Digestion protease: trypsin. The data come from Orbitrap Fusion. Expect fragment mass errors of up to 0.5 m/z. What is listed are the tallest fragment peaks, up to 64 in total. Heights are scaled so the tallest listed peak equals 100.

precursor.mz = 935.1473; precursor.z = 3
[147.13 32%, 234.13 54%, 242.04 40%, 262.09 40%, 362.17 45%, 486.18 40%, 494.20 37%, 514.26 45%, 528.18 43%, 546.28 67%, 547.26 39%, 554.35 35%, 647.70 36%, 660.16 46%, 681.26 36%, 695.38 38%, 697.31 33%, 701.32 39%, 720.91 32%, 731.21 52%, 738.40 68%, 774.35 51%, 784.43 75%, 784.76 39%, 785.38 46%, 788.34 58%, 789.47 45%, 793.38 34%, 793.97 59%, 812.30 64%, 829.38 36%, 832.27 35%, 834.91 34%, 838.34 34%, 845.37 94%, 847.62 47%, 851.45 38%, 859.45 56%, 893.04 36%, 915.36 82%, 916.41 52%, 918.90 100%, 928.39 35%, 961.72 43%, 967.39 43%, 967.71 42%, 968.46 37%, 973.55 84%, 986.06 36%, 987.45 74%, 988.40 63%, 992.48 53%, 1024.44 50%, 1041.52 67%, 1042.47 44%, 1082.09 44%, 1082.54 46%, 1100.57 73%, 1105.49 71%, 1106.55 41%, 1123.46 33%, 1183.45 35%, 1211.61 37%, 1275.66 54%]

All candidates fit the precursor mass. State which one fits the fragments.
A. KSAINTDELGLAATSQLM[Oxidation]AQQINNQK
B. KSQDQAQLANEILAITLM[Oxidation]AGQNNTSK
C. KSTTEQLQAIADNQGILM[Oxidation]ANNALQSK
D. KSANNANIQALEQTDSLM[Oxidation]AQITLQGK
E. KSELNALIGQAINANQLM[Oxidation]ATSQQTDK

Best fit: C

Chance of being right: 0.99
Peak assignments: {"147.13": "y1", "234.13": "y2", "362.17": "y3", "546.28": "y5", "774.35": "y7", "845.37": "y8", "992.48": "y9", "1105.49": "y10", "1275.66": "y12", "788.34": "b7", "987.45": "b9", "494.20": "b9²⁺", "1100.57": "b10", "701.32": "b13²⁺", "793.38": "b15²⁺", "1082.54": "b10-H2O", "1106.55": "y10 M+1"}